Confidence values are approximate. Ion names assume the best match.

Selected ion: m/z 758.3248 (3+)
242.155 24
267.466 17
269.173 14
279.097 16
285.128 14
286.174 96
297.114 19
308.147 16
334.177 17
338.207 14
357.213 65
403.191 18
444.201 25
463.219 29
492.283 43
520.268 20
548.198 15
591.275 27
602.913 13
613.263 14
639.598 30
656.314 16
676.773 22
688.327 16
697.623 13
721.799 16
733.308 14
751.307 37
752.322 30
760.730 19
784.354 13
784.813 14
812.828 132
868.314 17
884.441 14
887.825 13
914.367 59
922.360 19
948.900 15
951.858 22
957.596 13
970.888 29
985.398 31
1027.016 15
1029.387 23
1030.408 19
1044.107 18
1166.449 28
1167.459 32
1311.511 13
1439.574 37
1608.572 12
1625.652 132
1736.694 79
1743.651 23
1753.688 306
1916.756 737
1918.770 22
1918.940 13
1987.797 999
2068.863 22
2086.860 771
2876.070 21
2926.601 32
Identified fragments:
y3: 444.201
y4: 591.275
y5: 751.307
y6: 914.367
y7: 1029.387
y8: 1166.449
y9++: 676.773
y10: 1439.574
y12++: 812.828
y13: 1753.688
y14: 1916.756
y15: 1987.797
y16: 2086.860
b3: 286.174
b4: 357.213
b5: 520.268
y15-H2O++: 985.398
y16-H2O: 2068.863
b7-H2O: 688.327
a5: 492.283
prec-H2O+++: 752.322
DY internal: 279.097
VAY internal: 334.177
VAYE internal: 463.219
y8 M+1: 1167.459
Ranking:
#1 SVVAYEGQSWHDYC(cam)FHC(cam)K, near certain
Elemental formula: C101H137N27O30S2
Precursor mass error: +2.6 ppm
Intensity explained: 81%
Backbone bonds with an ion: 13 of 17
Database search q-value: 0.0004
Neutral mass: 2271.953 Da
Termini: one end was not made by the enzyme
Stretches of unproven order: S1-V2, G7-Q8, H16-K18

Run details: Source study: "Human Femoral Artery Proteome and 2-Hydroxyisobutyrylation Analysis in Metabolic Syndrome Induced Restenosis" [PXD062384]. This one is from Homo sapiens. Protein digestion was performed with trypsin. Tandem mass spectra were obtained on timsTOF Pro. Fragments with a clear isotope pattern were recalculated as singly charged ions.